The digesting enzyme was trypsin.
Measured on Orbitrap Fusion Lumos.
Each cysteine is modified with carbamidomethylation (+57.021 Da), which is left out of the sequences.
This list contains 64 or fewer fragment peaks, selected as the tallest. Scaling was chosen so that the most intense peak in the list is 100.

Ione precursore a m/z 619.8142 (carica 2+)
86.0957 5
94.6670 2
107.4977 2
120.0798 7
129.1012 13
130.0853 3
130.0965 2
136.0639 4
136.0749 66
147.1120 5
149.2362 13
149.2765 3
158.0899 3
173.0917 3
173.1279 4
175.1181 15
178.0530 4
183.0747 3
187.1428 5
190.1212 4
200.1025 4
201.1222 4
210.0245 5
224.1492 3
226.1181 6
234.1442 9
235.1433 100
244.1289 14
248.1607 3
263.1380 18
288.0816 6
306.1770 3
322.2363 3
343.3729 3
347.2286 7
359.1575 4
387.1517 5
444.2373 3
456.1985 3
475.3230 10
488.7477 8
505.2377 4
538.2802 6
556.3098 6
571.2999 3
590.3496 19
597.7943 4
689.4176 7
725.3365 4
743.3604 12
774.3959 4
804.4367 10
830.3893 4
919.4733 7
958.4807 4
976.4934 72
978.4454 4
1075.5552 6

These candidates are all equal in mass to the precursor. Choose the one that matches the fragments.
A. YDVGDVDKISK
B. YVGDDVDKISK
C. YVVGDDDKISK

B
The b and y ion matches total 9 for A, 13 for B and 10 for C.

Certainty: high, 99%
Labelled peaks: 86.0957 imm. L/I, 129.1012 y1-18, 130.0853 y1-17, 136.0749 imm. Y, 147.1120 y1, 173.1279 IS-28 internal, 201.1222 IS internal, 234.1442 y2, 235.1433 a2, 244.1289 DK internal, 263.1380 b2, 288.0816 GDD internal, 347.2286 y3, 387.1517 VGDD internal, 475.3230 y4, 488.7477 y9^2, 538.2802 y10^2, 590.3496 y5, 689.4176 y6, 804.4367 y7, 919.4733 y8, 958.4807 y9-18, 976.4934 y9, 1075.5552 y10